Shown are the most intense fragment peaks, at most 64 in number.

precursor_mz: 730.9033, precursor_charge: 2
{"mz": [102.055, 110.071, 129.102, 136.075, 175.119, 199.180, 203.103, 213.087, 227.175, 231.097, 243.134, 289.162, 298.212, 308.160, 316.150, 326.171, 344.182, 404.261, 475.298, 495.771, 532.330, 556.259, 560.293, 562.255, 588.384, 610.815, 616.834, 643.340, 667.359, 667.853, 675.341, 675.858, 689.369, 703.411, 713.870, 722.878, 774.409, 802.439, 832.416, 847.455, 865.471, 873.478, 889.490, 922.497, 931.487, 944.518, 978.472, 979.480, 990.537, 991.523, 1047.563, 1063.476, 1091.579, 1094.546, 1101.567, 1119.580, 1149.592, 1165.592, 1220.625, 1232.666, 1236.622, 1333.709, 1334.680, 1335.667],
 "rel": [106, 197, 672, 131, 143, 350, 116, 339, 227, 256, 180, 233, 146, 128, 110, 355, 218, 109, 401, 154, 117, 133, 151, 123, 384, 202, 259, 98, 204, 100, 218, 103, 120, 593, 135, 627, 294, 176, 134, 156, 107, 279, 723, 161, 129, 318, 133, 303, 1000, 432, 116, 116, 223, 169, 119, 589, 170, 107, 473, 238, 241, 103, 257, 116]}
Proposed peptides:
  KLAGIFTHGDFVR (leaning, 70%)
Peak identities: 1091.579 y9, 110.071 imm H, 175.119 y1, 978.472 y8

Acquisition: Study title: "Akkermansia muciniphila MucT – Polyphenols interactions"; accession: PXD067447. Organism(s): Akkermansia muciniphila ATCC BAA-835. Proteolytic enzyme: trypsin. Fragmentation was carried out by HCD, with Orbitrap Exploris 480 as the instrument.